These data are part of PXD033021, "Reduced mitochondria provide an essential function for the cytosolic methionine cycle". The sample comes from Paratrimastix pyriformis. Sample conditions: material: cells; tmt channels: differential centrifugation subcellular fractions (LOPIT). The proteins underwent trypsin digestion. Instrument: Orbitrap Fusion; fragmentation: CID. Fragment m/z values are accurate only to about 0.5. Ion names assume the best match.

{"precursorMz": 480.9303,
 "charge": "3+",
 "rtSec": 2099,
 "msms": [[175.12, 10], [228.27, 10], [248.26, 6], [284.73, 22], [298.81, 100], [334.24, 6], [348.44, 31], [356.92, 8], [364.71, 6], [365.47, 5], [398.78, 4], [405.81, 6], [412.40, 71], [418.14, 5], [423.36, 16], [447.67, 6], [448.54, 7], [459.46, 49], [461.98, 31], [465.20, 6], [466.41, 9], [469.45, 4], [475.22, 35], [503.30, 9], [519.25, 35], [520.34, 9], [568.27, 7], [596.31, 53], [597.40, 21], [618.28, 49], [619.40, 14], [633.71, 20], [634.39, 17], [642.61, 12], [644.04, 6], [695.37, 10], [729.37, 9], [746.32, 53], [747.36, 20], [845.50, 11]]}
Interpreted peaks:
175.12: y1 +R
418.14: y3 +QD
519.25: y4 +T
618.28: y5 +V
746.32: y6 +Q
845.50: y7 +V
423.36: y7^2
596.31: b4
298.81: b4^2
695.37: b5 +V
348.44: b5^2
412.40: b6^2 +Q
461.98: b7^2 +V
633.71: b10^2 +TQD
729.37: y6-NH3
364.71: y6-H2O^2
503.30: b8-H2O^2
475.22: p-H2O^3
520.34: y4 13C
597.40: b4 13C
619.40: y5 13C
747.36: y6 13C
Candidate: [TMT6plex]-TGAHVQVTQDR
Assignment confidence: 0.99
Runners-up: none
Precursor error: +0.5 ppm; Bond coverage: 6 of 10; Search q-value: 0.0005; From protein: K Homology domain-containing protein (PAPYR_1255, A0ABQ8UU73); Species: Paratrimastix pyriformis; Order not fixed by the main ion series: T1-H4, Q9-D10